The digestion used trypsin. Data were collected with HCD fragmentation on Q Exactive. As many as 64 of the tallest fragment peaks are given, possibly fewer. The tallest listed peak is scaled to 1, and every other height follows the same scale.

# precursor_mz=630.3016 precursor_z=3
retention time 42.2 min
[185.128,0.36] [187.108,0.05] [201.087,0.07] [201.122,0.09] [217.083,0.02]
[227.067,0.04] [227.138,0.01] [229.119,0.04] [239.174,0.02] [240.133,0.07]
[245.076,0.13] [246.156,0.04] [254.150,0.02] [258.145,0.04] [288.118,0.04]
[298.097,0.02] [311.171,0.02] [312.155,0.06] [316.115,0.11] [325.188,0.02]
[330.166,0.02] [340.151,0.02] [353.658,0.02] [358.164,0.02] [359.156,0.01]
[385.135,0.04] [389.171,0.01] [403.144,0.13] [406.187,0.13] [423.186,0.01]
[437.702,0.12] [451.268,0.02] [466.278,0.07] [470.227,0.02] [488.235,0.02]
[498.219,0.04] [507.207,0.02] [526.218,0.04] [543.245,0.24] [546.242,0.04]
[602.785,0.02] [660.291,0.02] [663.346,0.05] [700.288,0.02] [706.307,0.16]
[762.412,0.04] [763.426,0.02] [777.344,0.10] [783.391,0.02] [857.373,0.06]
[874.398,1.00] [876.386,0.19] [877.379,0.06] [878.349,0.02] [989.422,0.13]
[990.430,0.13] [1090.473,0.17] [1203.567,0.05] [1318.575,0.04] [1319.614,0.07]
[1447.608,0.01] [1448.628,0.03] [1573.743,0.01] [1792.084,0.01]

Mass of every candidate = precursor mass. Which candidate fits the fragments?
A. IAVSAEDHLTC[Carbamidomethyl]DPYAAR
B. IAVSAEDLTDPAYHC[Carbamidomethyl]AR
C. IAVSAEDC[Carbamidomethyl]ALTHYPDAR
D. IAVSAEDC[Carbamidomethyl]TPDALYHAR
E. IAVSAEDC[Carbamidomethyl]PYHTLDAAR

It is B, IAVSAEDLTDPAYHC[Carbamidomethyl]AR.

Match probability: 99%
Marked peaks: 246.16 -> y2, 406.19 -> y3, 543.25 -> y4, 706.31 -> y5, 353.66 -> y5²⁺, 777.34 -> y6, 874.40 -> y7, 437.70 -> y7²⁺, 989.42 -> y8, 1090.47 -> y9, 1203.57 -> y10, 1318.58 -> y11, 185.13 -> b2, 526.22 -> y4-NH3, 857.37 -> y7-NH3, 187.11 -> int(VS), 201.09 -> int(AE), 201.12 -> int(DL-CO), 217.08 -> int(TD), 227.07 -> int(ED-H2O), 229.12 -> int(DL), 240.13 -> int(AVS-H2O), 245.08 -> int(ED), 258.15 -> int(AVS), 288.12 -> int(SAE), 298.10 -> int(HC[Carbamidomethyl]), 312.16 -> int(DLT-H2O), 316.12 -> int(AED), 330.17 -> int(DLT), 403.14 -> int(SAED), 700.29 -> int(PAYHC[Carbamidomethyl]A), 990.43 -> y8 13C